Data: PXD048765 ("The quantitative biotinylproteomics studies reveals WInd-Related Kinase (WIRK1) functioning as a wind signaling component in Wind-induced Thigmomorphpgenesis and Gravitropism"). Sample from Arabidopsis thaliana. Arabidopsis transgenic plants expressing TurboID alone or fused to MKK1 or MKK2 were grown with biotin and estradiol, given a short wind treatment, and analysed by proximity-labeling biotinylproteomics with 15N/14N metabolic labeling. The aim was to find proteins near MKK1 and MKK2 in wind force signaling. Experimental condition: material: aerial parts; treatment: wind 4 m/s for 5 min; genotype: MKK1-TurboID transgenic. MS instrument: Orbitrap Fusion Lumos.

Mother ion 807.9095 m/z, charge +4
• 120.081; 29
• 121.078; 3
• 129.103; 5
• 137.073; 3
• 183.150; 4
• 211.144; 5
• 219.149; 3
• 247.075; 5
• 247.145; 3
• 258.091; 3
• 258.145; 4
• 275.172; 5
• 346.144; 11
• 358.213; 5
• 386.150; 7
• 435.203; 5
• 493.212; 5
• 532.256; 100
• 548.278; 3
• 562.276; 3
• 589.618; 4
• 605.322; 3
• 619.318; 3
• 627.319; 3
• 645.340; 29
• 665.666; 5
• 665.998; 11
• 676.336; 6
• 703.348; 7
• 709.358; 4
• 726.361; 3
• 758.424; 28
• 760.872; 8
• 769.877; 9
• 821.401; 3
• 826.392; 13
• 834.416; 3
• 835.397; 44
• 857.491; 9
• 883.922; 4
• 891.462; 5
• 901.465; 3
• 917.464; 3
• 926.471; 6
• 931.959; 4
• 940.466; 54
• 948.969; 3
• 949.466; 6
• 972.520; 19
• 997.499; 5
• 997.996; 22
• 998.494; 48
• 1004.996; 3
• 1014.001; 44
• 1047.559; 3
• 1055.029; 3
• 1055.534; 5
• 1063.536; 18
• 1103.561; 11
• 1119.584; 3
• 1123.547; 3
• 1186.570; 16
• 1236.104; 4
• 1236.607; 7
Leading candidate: KSEQDTLVHLGNESMPLFVMDVIIPC(cam)QK
Posterior probability: 99%
Modifications: carbamidomethylation on C26
Intensity explained: 79%
Residues the ladder does not order: K1-V8, H9-E13, Q27-K28
Annotated peaks:
275.17	y2
435.20	y3
532.26	y4
645.34	y5
758.42	y6
857.49	y7
972.52	y8
1103.56	y9
901.47	b8
726.36	b13++
769.88	b14++
835.40	b15++
883.92	b16++
589.62	b16+++
940.47	b17++
627.32	b17+++
1014.00	b18++
676.34	b18+++
1063.54	b19++
709.36	b19+++
1186.57	b21++
1236.10	b22++
129.10	y1-H2O
258.15	y2-NH3
760.87	b14-H2O++
826.39	b15-H2O++
931.96	b17-NH3++
1005.00	b18-H2O++
1055.03	b19-NH3++
183.15	PL-CO internal
211.14	PL internal
219.15	FV-CO internal
247.08	MD internal
247.15	FV internal
258.09	PC(cam) internal
346.14	VMD internal
358.21	PLF internal
386.15	PC(cam)Q internal
493.21	FVMD internal
703.35	PLFVMD internal
120.08	imm(F)
1055.53	b19-NH3++ isotope
1236.61	b22++ isotope